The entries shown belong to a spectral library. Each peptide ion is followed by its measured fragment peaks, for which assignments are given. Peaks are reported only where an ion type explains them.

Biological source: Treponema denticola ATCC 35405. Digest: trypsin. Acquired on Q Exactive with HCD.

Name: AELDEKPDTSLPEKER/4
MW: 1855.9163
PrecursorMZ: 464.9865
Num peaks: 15
158.093 10 y1-NH3
173.092 62 a2
175.119 47 y1
201.087 29 b2
314.136 7 internal PDT
329.680 35 y5++
401.170 6 internal PDTS
432.254 28 y3
561.301 23 y4
586.301 10 y10++
641.326 9 y5-NH3
658.353 100 y5
771.437 7 y6
959.519 9 y8
1171.598 10 y10
Estimated confidence: high

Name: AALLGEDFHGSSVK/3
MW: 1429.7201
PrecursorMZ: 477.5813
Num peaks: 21
120.081 50 imm F
129.102 100 y1-H2O
130.086 79 y1-NH3
143.082 63 b2
147.113 85 y1
246.181 13 y2
256.166 36 b3
302.099 32 internal GED
307.666 22 y6++
333.217 8 y3
381.201 13 y7++
420.245 13 y4
438.715 14 y8++
494.230 9 y9-H2O++
531.747 29 y10++
588.289 12 y11++
596.314 8 y6-H2O
614.326 48 y6
761.395 22 y7
876.420 22 y8
1062.486 30 y10
Estimated confidence: high

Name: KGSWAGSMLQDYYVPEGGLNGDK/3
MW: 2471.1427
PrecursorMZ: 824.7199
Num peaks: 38
129.102 37 y1-H2O
130.087 7 y1-NH3
136.076 100 imm Y
147.113 12 y1
159.092 23 imm W
169.134 12 internal VP-CO
171.113 4 internal GL
186.124 10 b2
197.129 13 internal VP
199.108 10 internal PE-CO
227.103 10 internal PE
228.135 4 internal LN
242.150 5 internal LQ
244.093 13 internal QD
251.103 7 internal DY-CO
279.098 5 internal DY
319.161 8 y3
341.147 7 internal PEGG
357.178 7 internal LQD
416.178 5 y4-NH3
433.204 12 y4
443.718 12 y9++
530.273 5 b5
568.273 5 internal PEGGLN
603.311 6 y6
643.310 4 y7-NH3
660.333 22 y7
674.324 6 b7
789.373 10 y8
805.368 16 b8
868.420 5 y9-H2O
869.408 9 y9-NH3
886.427 51 y9
918.452 13 b9
985.496 5 y10
1046.511 4 b10
1161.538 17 b11
1324.593 4 b12
Estimated confidence: high

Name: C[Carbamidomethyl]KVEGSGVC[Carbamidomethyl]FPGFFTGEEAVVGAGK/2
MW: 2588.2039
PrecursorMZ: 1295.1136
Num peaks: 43
120.081 11 imm F
129.102 60 y1-H2O
130.086 8 y1-NH3
133.043 16 a1
147.113 14 y1
155.082 7 internal PG
186.124 17 y2-H2O
187.071 7 internal EG
204.134 47 y2
256.166 13 internal VVG
271.122 24 b2-H2O
272.106 24 b2-NH3
275.172 27 y3
280.112 8 internal C[Carbamidomethyl]F-CO
289.133 48 b2
302.150 15 internal FPG
308.106 8 internal C[Carbamidomethyl]F
332.193 100 y4
370.191 15 b3-H2O
371.173 6 b3-NH3
387.150 6 internal GEEA
388.201 57 b3
417.162 6 internal TGEE
431.261 75 y5
449.219 13 internal FPGF
499.232 6 b4-H2O
517.245 17 b4
530.331 21 y6
550.267 10 internal PGFFT
574.267 6 b5
601.367 18 y7
661.298 8 b6
700.308 6 b7-H2O
718.319 12 b7
730.412 10 y8
789.393 8 a8
799.376 7 b8-H2O
817.388 14 b8
916.475 11 y10
977.419 8 b9
1124.488 17 b10
1164.586 7 y12
1465.733 21 y15
Estimated confidence: high

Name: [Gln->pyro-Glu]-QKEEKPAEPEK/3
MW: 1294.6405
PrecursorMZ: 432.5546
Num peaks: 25
129.102 100 y1-H2O
130.086 22 y1-NH3
147.113 19 y1
187.107 1 y3++
222.125 11 b2-H2O
223.108 2 b2-NH3
240.134 33 b2
258.144 9 y2-H2O
276.155 7 y2
298.139 10 internal PAE
335.675 5 y6++
351.167 17 b3-H2O
355.197 2 y3-H2O
362.188 2 b6++
369.177 9 b3
373.208 32 y3
395.193 2 internal PAEP
426.234 2 internal EKPA
480.205 2 b4-H2O
484.242 9 y4-H2O
498.223 5 b4
573.288 3 y5
626.308 2 b5
670.340 9 y6
923.449 2 b8
Estimated confidence: high